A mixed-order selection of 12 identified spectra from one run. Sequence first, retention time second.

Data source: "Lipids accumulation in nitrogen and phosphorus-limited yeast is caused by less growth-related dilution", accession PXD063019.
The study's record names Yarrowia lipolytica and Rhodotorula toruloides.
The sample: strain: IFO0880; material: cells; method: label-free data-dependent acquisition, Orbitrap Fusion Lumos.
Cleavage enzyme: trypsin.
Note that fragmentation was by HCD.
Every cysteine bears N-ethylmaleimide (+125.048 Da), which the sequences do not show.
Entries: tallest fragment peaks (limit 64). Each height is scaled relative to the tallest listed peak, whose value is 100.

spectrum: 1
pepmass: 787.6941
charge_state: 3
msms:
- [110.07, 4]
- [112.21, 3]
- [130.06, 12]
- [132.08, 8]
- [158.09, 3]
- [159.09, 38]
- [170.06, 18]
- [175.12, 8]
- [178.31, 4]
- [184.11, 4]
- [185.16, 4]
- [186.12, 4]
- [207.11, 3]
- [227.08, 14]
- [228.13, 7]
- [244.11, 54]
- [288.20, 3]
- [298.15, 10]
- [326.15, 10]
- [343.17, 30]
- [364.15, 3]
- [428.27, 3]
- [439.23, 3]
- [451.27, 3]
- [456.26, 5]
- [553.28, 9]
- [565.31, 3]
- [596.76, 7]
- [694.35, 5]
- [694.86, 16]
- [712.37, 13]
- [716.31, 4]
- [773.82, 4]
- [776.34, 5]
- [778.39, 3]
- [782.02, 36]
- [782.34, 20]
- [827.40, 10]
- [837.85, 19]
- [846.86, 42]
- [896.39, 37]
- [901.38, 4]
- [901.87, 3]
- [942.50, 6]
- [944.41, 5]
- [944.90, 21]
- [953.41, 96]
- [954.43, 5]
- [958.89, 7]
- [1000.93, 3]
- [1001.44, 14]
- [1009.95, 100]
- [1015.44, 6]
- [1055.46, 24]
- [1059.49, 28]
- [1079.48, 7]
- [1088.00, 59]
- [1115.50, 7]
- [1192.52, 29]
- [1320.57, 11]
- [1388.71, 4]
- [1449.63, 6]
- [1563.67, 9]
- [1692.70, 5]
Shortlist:
  WGVINVENEQHCDFNYLR - 99%
Assignments: 110.07 -> imm H | 158.09 -> y1-NH3+ | 159.09 -> imm W | 175.12 -> y1+ | 228.13 -> int(IN) | 244.11 -> b2+ | 288.20 -> y2+ | 343.17 -> b3+ | 428.27 -> a4+ | 451.27 -> y3+ | 456.26 -> b4+ | 553.28 -> b5-NH3+ | 565.31 -> y4+ | 596.76 -> y8++ | 712.37 -> y5+ | 716.31 -> y10-H2O++ | 773.82 -> y11-NH3++ | 782.02 -> precursor-NH3+++ | 782.34 -> y11++ | 827.40 -> y6+ | 837.85 -> y12-H2O++ | 846.86 -> y12++ | 896.39 -> y13++ | 944.41 -> y14-H2O++ | 944.90 -> y14-NH3++ | 953.41 -> y14++ | 1000.93 -> y15-H2O++ | 1001.44 -> y15-NH3++ | 1009.95 -> y15++ | 1055.46 -> y7+ | 1059.49 -> y16++ | 1079.48 -> y17-NH3++ | 1088.00 -> y17++ | 1192.52 -> y8+ | 1320.57 -> y9+ | 1449.63 -> y10+ | 1563.67 -> y11+ | 1692.70 -> y12+
Elution time: 76.2 minutes

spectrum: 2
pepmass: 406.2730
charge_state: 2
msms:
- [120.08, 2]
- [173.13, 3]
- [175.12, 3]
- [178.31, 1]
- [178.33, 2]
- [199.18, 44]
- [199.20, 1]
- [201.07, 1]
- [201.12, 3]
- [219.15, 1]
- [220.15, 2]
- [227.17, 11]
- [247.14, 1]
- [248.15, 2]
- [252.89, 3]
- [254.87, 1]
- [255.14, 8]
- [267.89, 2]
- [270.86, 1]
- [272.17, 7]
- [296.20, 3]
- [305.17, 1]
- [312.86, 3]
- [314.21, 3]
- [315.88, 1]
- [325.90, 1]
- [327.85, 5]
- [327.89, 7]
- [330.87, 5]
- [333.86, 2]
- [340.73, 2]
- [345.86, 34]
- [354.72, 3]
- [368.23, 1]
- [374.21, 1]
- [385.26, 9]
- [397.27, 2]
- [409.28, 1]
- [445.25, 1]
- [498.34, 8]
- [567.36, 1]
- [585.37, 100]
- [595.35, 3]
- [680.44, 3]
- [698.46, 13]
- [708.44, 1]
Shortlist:
  LLSLLPR - 99%
Assignments: 173.13 -> int(LS-CO) | 175.12 -> y1+ | 199.18 -> a2+ | 201.12 -> int(LS) | 227.17 -> b2+ | 255.14 -> y2-NH3+ | 272.17 -> y2+ | 296.20 -> b3-H2O+ | 314.21 -> b3+ | 340.73 -> y6-H2O++ | 368.23 -> y3-NH3+ | 385.26 -> y3+ | 397.27 -> precursor-H2O++ | 409.28 -> b4-H2O+ | 498.34 -> y4+ | 567.36 -> y5-H2O+ | 585.37 -> y5+ | 680.44 -> y6-H2O+ | 698.46 -> y6+
Elution time: 65.6 minutes

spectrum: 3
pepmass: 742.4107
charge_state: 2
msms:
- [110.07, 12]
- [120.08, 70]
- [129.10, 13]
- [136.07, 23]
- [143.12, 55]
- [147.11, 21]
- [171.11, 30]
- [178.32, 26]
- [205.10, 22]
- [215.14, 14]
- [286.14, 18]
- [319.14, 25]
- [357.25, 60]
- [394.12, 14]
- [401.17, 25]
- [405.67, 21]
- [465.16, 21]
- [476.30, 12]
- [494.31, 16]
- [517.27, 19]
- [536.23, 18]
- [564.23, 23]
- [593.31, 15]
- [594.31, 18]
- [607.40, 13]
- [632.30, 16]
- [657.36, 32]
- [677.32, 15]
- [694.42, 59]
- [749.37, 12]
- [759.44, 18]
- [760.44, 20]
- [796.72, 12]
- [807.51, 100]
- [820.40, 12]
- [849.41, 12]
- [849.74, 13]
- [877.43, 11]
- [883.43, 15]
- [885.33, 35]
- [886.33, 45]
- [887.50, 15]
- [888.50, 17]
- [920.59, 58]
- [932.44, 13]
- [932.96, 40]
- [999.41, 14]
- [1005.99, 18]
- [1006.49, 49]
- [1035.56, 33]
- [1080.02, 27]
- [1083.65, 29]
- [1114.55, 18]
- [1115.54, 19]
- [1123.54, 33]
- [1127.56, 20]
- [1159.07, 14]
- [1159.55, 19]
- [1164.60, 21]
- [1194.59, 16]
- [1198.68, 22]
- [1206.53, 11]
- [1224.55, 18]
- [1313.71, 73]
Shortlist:
  AVDDYILSLHPIK - 99%
Assignments: 110.07 -> imm H | 129.10 -> y1-H2O+ | 136.07 -> imm Y | 143.12 -> a2+ | 147.11 -> y1+ | 171.11 -> b2+ | 286.14 -> b3+ | 357.25 -> y3+ | 394.12 -> int(DDY) | 401.17 -> b4+ | 476.30 -> y4-H2O+ | 494.31 -> y4+ | 536.23 -> a5+ | 564.23 -> b5+ | 607.40 -> y5+ | 657.36 -> y11++ | 677.32 -> b6+ | 694.42 -> y6+ | 807.51 -> y7+ | 877.43 -> b8+ | 920.59 -> y8+ | 1083.65 -> y9+ | 1127.56 -> b10+ | 1198.68 -> y10+ | 1313.71 -> y11+
Elution time: 69.8 minutes

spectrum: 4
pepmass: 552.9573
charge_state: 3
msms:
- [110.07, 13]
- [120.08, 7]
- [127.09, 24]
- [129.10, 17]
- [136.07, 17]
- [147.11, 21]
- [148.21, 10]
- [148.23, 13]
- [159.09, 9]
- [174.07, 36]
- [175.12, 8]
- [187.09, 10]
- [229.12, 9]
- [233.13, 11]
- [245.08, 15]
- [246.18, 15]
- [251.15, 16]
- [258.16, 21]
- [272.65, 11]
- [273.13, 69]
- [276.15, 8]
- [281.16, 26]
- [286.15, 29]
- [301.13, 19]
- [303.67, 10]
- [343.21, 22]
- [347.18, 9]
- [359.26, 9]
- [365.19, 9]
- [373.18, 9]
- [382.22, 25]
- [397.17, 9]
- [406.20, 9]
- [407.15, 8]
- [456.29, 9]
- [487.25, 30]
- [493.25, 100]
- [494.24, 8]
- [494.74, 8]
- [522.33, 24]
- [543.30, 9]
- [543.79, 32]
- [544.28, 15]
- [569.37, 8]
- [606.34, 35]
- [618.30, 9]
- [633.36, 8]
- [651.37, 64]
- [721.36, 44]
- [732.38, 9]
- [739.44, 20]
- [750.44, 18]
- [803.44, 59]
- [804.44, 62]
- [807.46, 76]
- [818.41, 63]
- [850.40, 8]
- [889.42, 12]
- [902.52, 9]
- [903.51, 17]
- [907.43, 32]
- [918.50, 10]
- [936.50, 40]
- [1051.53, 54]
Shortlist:
  HLNQLDEGVEYIVK - 99%
Assignments: 110.07 -> imm H | 129.10 -> y1-H2O+ | 136.07 -> imm Y | 147.11 -> y1+ | 229.12 -> int(LD) | 245.08 -> int(DE) | 246.18 -> y2+ | 251.15 -> b2+ | 303.67 -> b5++ | 347.18 -> b3-H2O+ | 359.26 -> y3+ | 365.19 -> b3+ | 406.20 -> int(EYI) | 493.25 -> b4+ | 522.33 -> y4+ | 606.34 -> b5+ | 633.36 -> y5-H2O+ | 651.37 -> y5+ | 721.36 -> b6+ | 750.44 -> y6+ | 807.46 -> y7+ | 850.40 -> b7+ | 889.42 -> b8-H2O+ | 907.43 -> b8+ | 918.50 -> y8-H2O+ | 936.50 -> y8+ | 1051.53 -> y9+
Elution time: 59.4 minutes

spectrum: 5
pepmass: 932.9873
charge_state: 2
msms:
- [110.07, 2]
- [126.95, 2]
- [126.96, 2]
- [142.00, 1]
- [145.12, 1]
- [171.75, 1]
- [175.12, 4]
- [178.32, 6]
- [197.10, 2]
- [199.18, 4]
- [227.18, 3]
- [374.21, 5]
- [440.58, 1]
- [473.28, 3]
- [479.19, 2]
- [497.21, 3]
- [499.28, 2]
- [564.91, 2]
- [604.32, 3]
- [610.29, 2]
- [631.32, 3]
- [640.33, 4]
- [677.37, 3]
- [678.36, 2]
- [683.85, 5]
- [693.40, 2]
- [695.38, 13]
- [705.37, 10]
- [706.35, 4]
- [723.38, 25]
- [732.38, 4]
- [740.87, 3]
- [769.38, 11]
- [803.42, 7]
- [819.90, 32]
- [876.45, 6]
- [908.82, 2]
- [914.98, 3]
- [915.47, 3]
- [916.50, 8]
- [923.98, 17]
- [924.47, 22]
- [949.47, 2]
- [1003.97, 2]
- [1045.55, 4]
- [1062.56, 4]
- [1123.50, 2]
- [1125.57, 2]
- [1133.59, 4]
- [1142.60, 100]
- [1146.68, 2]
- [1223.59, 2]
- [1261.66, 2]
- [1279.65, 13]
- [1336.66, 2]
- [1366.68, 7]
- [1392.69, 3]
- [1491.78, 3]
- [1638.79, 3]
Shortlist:
  LLTGNSHPELAQMVAQR - 99%
Assignments: 110.07 -> imm H | 175.12 -> y1+ | 199.18 -> a2+ | 227.18 -> b2+ | 374.21 -> y3+ | 473.28 -> y4+ | 499.28 -> b5+ | 604.32 -> y5+ | 631.32 -> b12++ | 640.33 -> y11++ | 683.85 -> y12++ | 695.38 -> a7+ | 705.37 -> b7-H2O+ | 706.35 -> b7-NH3+ | 723.38 -> b7+ | 732.38 -> y6+ | 740.87 -> y13++ | 769.38 -> y14++ | 803.42 -> y7+ | 819.90 -> y15++ | 876.45 -> y16++ | 916.50 -> y8+ | 923.98 -> precursor-H2O++ | 924.47 -> precursor-NH3++ | 949.47 -> b9+ | 1045.55 -> y9+ | 1062.56 -> b10+ | 1125.57 -> y10-NH3+ | 1133.59 -> b11+ | 1142.60 -> y10+ | 1261.66 -> b12+ | 1279.65 -> y11+ | 1366.68 -> y12+ | 1392.69 -> b13+ | 1491.78 -> b14+ | 1638.79 -> y15+
Elution time: 53.0 minutes

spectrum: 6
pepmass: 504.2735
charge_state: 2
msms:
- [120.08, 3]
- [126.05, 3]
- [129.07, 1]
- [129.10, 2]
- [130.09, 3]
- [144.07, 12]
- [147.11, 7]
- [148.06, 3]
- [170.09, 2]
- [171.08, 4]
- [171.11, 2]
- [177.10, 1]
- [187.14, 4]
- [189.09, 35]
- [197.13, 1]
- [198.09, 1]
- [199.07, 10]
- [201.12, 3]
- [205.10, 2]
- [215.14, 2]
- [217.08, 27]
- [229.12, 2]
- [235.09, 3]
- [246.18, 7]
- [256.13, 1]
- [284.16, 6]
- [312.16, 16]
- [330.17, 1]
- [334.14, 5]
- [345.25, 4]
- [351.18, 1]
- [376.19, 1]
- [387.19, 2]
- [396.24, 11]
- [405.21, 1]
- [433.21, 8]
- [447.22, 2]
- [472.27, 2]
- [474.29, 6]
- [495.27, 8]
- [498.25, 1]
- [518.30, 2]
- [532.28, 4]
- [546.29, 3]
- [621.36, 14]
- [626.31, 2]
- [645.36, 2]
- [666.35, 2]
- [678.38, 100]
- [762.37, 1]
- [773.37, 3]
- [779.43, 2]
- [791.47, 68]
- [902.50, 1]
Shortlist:
  DTLGFEVVK - 99%
Assignments: 120.08 -> imm F | 129.10 -> y1-H2O+ | 130.09 -> y1-NH3+ | 147.11 -> y1+ | 171.11 -> int(LG) | 177.10 -> int(GF-CO) | 187.14 -> int(TL-CO) | 189.09 -> a2+ | 197.13 -> int(TL-H2O) | 199.07 -> b2-H2O+ | 201.12 -> int(EV-CO) | 205.10 -> int(GF) | 215.14 -> int(TL) | 217.08 -> b2+ | 229.12 -> int(EV) | 246.18 -> y2+ | 312.16 -> b3-H2O+ | 330.17 -> b3+ | 334.14 -> int(GFE) | 345.25 -> y3+ | 376.19 -> int(FEV) | 387.19 -> b4+ | 396.24 -> y7++ | 433.21 -> int(GFEV) | 447.22 -> int(LGFE) | 474.29 -> y4+ | 495.27 -> precursor-H2O++ | 621.36 -> y5+ | 678.38 -> y6+ | 762.37 -> b7+ | 791.47 -> y7+
Elution time: 59.6 minutes

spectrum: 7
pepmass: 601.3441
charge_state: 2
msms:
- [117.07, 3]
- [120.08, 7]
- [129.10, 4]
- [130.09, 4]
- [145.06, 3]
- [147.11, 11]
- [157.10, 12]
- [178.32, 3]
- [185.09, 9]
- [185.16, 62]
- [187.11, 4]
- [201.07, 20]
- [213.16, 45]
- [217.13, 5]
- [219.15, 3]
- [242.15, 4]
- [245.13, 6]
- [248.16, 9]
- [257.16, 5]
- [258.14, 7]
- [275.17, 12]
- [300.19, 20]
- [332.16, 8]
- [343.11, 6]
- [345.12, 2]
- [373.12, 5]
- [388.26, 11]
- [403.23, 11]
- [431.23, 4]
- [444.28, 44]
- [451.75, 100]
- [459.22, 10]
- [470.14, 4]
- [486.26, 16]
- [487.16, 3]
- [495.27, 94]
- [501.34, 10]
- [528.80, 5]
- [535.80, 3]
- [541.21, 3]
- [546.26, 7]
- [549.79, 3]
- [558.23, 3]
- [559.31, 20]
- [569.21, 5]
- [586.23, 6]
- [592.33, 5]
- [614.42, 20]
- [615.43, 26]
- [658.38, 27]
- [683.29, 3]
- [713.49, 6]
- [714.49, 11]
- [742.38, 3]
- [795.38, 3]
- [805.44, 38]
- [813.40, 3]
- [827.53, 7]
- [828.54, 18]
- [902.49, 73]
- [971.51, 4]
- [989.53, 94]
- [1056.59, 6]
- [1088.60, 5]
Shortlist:
  LVSPFVDPVTK - 99%
Assignments: 120.08 -> imm F | 129.10 -> y1-H2O+ | 130.09 -> y1-NH3+ | 147.11 -> y1+ | 157.10 -> int(SP-CO) | 185.09 -> int(SP) | 185.16 -> a2+ | 187.11 -> int(VS) | 213.16 -> b2+ | 217.13 -> int(PF-CO) | 245.13 -> int(PF) | 248.16 -> y2+ | 300.19 -> b3+ | 332.16 -> int(SPF) | 403.23 -> y7++ | 431.23 -> int(VSPF) | 444.28 -> y4+ | 451.75 -> y8++ | 459.22 -> int(PFVD) | 486.26 -> y9-H2O++ | 495.27 -> y9++ | 535.80 -> y10-H2O++ | 559.31 -> y5+ | 658.38 -> y6+ | 805.44 -> y7+ | 902.49 -> y8+ | 971.51 -> y9-H2O+ | 989.53 -> y9+ | 1088.60 -> y10+
Elution time: 63.4 minutes

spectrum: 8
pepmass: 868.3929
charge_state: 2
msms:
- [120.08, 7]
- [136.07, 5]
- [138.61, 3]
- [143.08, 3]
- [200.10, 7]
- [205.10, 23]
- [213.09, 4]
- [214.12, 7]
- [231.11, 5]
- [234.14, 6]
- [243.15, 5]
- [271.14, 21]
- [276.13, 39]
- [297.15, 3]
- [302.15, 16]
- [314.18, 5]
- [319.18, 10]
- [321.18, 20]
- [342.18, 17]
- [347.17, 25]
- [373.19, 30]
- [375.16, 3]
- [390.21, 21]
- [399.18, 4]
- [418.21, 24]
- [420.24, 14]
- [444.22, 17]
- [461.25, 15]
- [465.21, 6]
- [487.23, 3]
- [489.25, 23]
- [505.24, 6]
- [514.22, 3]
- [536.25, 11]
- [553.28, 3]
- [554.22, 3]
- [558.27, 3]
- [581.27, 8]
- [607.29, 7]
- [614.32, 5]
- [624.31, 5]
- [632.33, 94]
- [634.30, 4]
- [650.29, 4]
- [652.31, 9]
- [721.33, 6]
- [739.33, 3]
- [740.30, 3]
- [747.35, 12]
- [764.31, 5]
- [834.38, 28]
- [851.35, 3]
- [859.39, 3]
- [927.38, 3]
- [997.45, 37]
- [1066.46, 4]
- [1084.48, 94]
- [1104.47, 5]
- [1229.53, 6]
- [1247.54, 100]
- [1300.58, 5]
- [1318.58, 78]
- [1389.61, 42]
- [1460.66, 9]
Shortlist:
  FGAAAAYSYSDPDVSSK - 99%
Assignments: 120.08 -> imm F | 136.07 -> imm Y | 143.08 -> int(AA) | 200.10 -> int(GAA) | 205.10 -> b2+ | 213.09 -> int(DP) | 214.12 -> int(AAA) | 234.14 -> y2+ | 271.14 -> int(GAAA) | 276.13 -> b3+ | 319.18 -> a4+ | 321.18 -> y3+ | 347.17 -> b4+ | 390.21 -> a5+ | 399.18 -> int(PDVS) | 418.21 -> b5+ | 420.24 -> y4+ | 461.25 -> a6+ | 489.25 -> b6+ | 614.32 -> y6-H2O+ | 624.31 -> a7+ | 632.33 -> y6+ | 634.30 -> b7-H2O+ | 652.31 -> b7+ | 721.33 -> b8-H2O+ | 739.33 -> b8+ | 747.35 -> y7+ | 834.38 -> y8+ | 859.39 -> precursor-H2O++ | 997.45 -> y9+ | 1066.46 -> y10-H2O+ | 1084.48 -> y10+ | 1104.47 -> b11+ | 1229.53 -> y11-H2O+ | 1247.54 -> y11+ | 1300.58 -> y12-H2O+ | 1318.58 -> y12+ | 1389.61 -> y13+ | 1460.66 -> y14+
Elution time: 46.2 minutes

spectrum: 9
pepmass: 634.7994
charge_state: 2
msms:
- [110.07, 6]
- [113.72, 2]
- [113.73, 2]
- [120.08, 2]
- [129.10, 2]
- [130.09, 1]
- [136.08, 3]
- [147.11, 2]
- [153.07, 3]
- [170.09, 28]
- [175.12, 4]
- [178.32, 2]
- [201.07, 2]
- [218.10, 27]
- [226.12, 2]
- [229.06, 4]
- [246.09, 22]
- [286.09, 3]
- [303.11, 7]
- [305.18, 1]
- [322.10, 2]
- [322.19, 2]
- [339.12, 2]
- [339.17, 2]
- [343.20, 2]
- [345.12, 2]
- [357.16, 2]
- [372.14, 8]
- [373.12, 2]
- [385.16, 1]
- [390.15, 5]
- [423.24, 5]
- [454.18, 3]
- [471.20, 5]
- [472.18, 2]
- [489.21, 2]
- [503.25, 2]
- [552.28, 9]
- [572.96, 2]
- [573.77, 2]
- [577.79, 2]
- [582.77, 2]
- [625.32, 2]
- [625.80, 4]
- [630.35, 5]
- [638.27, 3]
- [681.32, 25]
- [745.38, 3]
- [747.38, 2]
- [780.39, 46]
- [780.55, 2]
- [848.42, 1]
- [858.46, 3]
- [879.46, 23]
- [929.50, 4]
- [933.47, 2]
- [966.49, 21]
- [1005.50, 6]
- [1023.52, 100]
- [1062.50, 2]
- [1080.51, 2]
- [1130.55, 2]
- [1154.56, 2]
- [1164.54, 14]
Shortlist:
  NMGSVVEETFR - 99%
Assignments: 120.08 -> imm F | 175.12 -> y1+ | 218.10 -> a2+ | 229.06 -> b2-NH3+ | 246.09 -> b2+ | 286.09 -> b3-NH3+ | 303.11 -> b3+ | 322.19 -> y2+ | 343.20 -> int(GSVV) | 372.14 -> b4-H2O+ | 373.12 -> b4-NH3+ | 390.15 -> b4+ | 423.24 -> y3+ | 471.20 -> b5-H2O+ | 472.18 -> b5-NH3+ | 489.21 -> b5+ | 503.25 -> y9-H2O++ | 552.28 -> y4+ | 625.80 -> precursor-H2O++ | 681.32 -> y5+ | 780.39 -> y6+ | 879.46 -> y7+ | 966.49 -> y8+ | 1005.50 -> y9-H2O+ | 1023.52 -> y9+ | 1154.56 -> y10+
Elution time: 56.0 minutes

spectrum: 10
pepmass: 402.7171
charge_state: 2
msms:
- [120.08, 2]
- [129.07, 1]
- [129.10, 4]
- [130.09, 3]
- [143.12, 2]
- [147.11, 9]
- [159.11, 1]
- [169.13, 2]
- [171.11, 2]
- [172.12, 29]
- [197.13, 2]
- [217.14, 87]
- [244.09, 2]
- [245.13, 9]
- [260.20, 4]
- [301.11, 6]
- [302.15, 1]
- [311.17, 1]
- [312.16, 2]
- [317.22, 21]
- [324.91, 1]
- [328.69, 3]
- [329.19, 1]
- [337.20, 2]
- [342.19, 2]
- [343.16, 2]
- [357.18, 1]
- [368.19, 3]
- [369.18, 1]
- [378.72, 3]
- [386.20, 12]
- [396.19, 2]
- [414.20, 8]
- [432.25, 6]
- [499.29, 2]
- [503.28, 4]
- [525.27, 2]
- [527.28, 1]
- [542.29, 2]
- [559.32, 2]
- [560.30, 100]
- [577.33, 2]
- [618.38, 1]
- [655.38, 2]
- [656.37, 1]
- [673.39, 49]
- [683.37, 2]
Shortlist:
  MLGADGLK - 99%
Assignments: 129.07 -> int(GA) | 129.10 -> y1-H2O+ | 130.09 -> y1-NH3+ | 143.12 -> int(LG-CO) | 147.11 -> y1+ | 171.11 -> int(LG) | 217.14 -> a2+ | 244.09 -> int(GAD) | 245.13 -> b2+ | 260.20 -> y2+ | 301.11 -> int(GADG) | 302.15 -> b3+ | 317.22 -> y3+ | 337.20 -> y7++ | 357.18 -> int(LGAD) | 432.25 -> y4+ | 503.28 -> y5+ | 542.29 -> y6-H2O+ | 560.30 -> y6+ | 655.38 -> y7-H2O+ | 673.39 -> y7+
Elution time: 38.5 minutes

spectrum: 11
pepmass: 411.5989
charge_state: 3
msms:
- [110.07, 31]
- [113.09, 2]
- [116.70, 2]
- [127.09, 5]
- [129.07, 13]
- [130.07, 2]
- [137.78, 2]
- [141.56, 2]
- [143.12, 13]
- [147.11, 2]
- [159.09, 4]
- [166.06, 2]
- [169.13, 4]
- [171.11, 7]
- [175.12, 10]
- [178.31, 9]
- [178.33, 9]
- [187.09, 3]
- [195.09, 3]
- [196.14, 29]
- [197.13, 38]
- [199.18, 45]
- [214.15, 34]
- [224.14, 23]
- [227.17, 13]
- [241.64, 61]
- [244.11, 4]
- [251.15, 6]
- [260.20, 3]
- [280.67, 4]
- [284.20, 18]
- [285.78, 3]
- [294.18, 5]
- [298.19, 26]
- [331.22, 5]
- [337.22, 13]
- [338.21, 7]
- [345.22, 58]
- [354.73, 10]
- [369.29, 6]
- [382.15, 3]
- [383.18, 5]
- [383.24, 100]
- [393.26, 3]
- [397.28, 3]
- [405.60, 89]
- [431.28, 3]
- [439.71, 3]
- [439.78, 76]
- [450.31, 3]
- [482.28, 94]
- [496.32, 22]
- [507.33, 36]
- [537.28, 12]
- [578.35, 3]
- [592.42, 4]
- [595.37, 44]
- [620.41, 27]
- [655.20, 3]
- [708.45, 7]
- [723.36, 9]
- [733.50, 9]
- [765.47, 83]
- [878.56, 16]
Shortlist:
  QIIIGLLHGLR - 99%
Assignments: 110.07 -> imm H | 143.12 -> int(IG-CO) | 171.11 -> int(IG) | 175.12 -> y1+ | 195.09 -> int(HG) | 199.18 -> int(II-CO) | 214.15 -> a2+ | 224.14 -> b2-H2O+ | 227.17 -> int(II) | 241.64 -> y4++ | 251.15 -> int(LH) | 284.20 -> int(IIG) | 298.19 -> y5++ | 331.22 -> y9+++ | 337.22 -> b3-H2O+ | 338.21 -> b3-NH3+ | 345.22 -> y3+ | 354.73 -> y6++ | 383.24 -> y7++ | 405.60 -> precursor-H2O+++ | 439.78 -> y8++ | 450.31 -> b4-H2O+ | 482.28 -> y4+ | 496.32 -> y9++ | 507.33 -> b5-H2O+ | 595.37 -> y5+ | 620.41 -> b6-H2O+ | 708.45 -> y6+ | 733.50 -> b7-H2O+ | 765.47 -> y7+ | 878.56 -> y8+
Elution time: 72.8 minutes

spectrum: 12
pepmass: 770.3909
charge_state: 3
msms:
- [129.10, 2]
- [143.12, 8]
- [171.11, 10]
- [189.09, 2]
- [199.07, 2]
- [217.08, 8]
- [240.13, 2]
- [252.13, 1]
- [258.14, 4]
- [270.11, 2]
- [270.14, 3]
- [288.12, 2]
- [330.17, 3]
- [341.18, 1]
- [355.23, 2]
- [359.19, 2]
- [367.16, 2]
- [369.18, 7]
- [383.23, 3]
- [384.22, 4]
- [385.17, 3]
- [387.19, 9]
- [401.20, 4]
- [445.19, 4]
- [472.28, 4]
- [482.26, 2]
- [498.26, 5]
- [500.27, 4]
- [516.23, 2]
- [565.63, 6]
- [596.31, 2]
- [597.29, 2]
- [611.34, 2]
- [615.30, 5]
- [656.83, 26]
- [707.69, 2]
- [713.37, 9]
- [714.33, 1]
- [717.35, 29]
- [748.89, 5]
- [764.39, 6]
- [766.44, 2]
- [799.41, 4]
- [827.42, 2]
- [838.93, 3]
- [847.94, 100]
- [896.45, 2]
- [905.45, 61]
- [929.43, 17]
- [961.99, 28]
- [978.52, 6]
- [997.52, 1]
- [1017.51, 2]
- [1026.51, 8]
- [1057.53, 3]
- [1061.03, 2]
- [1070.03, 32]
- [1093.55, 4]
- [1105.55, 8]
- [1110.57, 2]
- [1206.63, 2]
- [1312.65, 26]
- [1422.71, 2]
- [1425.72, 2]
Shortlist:
  VASEIDPTALPSAKPDPSSPSSR - 99%
Assignments: 143.12 -> a2+ | 171.11 -> b2+ | 189.09 -> int(SE-CO) | 199.07 -> int(SE-H2O) | 217.08 -> int(SE) | 240.13 -> b3-H2O+ | 252.13 -> int(PTA-H2O) | 258.14 -> b3+ | 270.11 -> int(ASE-H2O) | 270.14 -> int(PTA) | 288.12 -> int(ASE) | 330.17 -> int(SEI) | 341.18 -> int(KPD) | 359.19 -> a4+ | 369.18 -> b4-H2O+ | 383.23 -> int(PTAL) | 384.22 -> int(PSAK) | 385.17 -> int(DPTA) | 387.19 -> b4+ | 401.20 -> int(ASEI) | 445.19 -> int(SEID) | 472.28 -> a5+ | 482.26 -> b5-H2O+ | 500.27 -> b5+ | 596.31 -> int(PSAKPD) | 597.29 -> b6-H2O+ | 615.30 -> b6+ | 656.83 -> y13++ | 713.37 -> y14++ | 717.35 -> y7+ | 748.89 -> y15++ | 764.39 -> precursor-H2O+++ | 799.41 -> y16++ | 838.93 -> y17-H2O++ | 847.94 -> y17++ | 896.45 -> y18-H2O++ | 905.45 -> y18++ | 929.43 -> y9+ | 961.99 -> y19++ | 997.52 -> b10+ | 1017.51 -> y20-H2O++ | 1026.51 -> y20++ | 1057.53 -> y10+ | 1061.03 -> y21-H2O++ | 1070.03 -> y21++ | 1105.55 -> y22++ | 1312.65 -> y13+ | 1425.72 -> y14+
Elution time: 48.5 minutes